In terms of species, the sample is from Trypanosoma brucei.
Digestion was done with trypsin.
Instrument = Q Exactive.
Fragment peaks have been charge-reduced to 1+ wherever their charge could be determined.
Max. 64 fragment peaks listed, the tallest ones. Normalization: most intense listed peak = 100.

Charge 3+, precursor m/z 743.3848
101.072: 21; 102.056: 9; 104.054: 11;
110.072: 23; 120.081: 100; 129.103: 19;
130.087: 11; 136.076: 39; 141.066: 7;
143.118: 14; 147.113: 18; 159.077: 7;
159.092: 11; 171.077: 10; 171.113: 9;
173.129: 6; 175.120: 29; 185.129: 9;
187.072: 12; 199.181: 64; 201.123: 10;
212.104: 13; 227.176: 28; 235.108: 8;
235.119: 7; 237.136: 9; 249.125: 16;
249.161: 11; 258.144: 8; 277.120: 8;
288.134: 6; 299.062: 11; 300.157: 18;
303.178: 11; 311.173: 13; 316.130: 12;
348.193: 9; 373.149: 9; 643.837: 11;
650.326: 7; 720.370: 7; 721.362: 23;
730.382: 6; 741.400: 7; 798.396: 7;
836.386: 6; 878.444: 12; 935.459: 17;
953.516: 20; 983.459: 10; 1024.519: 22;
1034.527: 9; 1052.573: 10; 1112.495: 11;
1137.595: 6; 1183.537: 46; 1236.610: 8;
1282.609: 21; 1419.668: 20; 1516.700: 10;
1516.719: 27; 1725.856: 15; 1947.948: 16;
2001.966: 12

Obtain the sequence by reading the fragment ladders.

The uncharged mass of the precursor at m/z 743.3848 (3+) is 2227.133 Da.

y series, C-terminal end first, starting from the mass of water plus a proton (19.018):
y1 175.120: +156.102 = R
y2 303.178: +128.058 = Q
y ion 650.326: +347.148 = an unassigned stretch
y ion 721.362: +71.036 = A
y ion 836.386: +115.024 = D
y ion 983.459: +147.073 = F
y ion 1112.495: +129.036 = E
y ion 1183.537: +71.042 = A
y ion 1282.609: +99.072 = V
y ion 1419.668: +137.059 = H
y ion 1516.719: +97.051 = P
y ion 2001.966: +485.247 = an unassigned stretch
End of the y ladder to MH+: 226.17 = a gap consistent with L/I + L/I

Combined: {226.17}{485.247}PHVAEFDA{347.148}QR. These steps give only the mass of each gap.

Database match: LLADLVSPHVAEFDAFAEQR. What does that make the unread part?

The gap of 226.17 is LL, calculated 226.168.
The gap of 485.247 is ADLVS, calculated 485.249.
The gap of 347.148 is FAE, calculated 347.148.
Peptide mass: 2227.127 Da (calculated).

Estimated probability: 0.99
Assigned peaks:
m/z 101.072: immonium Q
m/z 102.056: immonium E
m/z 110.072: immonium H
m/z 120.081: immonium F
m/z 143.118: internal VA-CO
m/z 159.077: internal AD-CO
m/z 171.113: internal VA
m/z 175.120: y1
m/z 185.129: internal LA
m/z 187.072: internal AD
m/z 199.181: a2
m/z 227.176: b2
m/z 235.119: internal PH
m/z 237.136: internal HV
m/z 249.125: internal EF-CO
m/z 277.120: internal EF
m/z 300.157: internal LAD
m/z 303.178: y2
m/z 650.326: y5
m/z 721.362: y6
m/z 836.386: y7
m/z 983.459: y8
m/z 1112.495: y9
m/z 1183.537: y10
m/z 1282.609: y11
m/z 1419.668: y12
m/z 1516.719: y13
m/z 2001.966: y18